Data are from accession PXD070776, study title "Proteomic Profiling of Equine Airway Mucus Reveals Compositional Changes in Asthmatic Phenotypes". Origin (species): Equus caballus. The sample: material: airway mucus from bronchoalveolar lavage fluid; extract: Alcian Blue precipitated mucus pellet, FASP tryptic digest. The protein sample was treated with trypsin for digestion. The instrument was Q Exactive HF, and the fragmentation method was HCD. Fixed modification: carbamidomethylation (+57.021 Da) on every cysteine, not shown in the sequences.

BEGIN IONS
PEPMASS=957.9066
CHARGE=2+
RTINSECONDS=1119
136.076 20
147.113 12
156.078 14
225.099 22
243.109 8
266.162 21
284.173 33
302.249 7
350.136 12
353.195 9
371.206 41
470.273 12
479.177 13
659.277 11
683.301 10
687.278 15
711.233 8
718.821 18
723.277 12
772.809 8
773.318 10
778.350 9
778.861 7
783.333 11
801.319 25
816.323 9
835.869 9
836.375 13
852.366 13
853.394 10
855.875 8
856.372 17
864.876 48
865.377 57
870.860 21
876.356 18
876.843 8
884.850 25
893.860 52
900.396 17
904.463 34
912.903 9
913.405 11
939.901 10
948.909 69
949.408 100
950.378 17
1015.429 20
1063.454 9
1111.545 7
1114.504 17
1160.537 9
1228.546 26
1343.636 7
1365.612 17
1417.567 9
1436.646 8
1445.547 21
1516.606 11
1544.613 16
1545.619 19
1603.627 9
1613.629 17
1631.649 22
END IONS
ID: ADYEAHNVYACEVSHK plus a sodium ion in place of a proton (+21.982 Da), site not determined, probable, 90%
Marked peaks: 949.408 -> precursor-NH3++ | 948.909 -> precursor-H2O++ | 865.377 -> y14++ M+1 | 864.876 -> y14++ | 371.206 -> y3 | 284.173 -> y2 | 1228.546 -> y10 | 884.850 -> b15++ | 801.319 -> b7 | 1631.649 -> b14 | 225.099 -> internal SH | 1445.547 -> b12 | 266.162 -> y2-H2O | 1015.429 -> y8 | 136.076 -> imm. Y | 1545.619 -> b13 M+1 | 718.821 -> y12++ | 876.356 -> b15-NH3++ | 1365.612 -> y11 | 856.372 -> y14-NH3++ | 1114.504 -> y9 | 1613.629 -> b14-H2O | 900.396 -> b8 | 1544.613 -> b13 | 687.278 -> b6 | 479.177 -> b4 | 852.366 -> y7 | 723.277 -> b12++ | 147.113 -> y1 | 470.273 -> y4 | 350.136 -> b3 | 659.277 -> a6 | 783.333 -> y13++ | 773.318 -> b13++ M+1 | 683.301 -> y11++ | 816.323 -> b14++ | 353.195 -> y3-H2O | 1063.454 -> b9 | 1436.646 -> y12 | 772.809 -> b13++ | 855.875 -> y14-H2O++